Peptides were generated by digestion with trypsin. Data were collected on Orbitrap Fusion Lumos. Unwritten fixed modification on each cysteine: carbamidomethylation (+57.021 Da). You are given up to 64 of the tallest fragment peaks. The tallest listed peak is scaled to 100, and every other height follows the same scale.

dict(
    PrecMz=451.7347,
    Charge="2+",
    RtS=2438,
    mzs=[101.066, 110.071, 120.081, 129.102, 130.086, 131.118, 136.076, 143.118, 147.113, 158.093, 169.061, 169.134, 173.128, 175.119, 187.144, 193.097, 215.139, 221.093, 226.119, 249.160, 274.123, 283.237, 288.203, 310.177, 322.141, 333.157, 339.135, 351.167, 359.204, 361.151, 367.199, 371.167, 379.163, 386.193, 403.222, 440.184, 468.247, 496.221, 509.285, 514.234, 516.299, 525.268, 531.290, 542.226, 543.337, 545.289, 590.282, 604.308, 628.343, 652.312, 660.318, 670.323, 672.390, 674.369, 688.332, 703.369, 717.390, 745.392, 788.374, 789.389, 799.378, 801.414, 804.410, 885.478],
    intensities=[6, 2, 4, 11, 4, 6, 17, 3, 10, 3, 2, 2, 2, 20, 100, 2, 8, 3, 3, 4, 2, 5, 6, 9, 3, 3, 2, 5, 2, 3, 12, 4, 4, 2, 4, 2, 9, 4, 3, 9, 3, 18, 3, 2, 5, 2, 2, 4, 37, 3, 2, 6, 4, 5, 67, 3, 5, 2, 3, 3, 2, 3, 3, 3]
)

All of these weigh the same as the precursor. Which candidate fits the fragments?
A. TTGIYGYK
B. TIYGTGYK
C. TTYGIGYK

Choose B, TIYGTGYK. Counting the matched b and y ions gives 4 for A, 8 for B and 4 for C.

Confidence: 99%
Assignments: 147.113: y1, 310.177: y2, 367.199: y3, 468.247: y4, 525.268: y5, 688.332: y6, 801.414: y7, 215.139: b2, 129.102: y1-H2O, 130.086: y1-NH3, 670.323: y6-H2O, 187.144: a2, 193.097: int(YG-CO), 221.093: int(YG), 322.141: int(YGT), 379.163: int(YGTG), 136.076: imm(Y)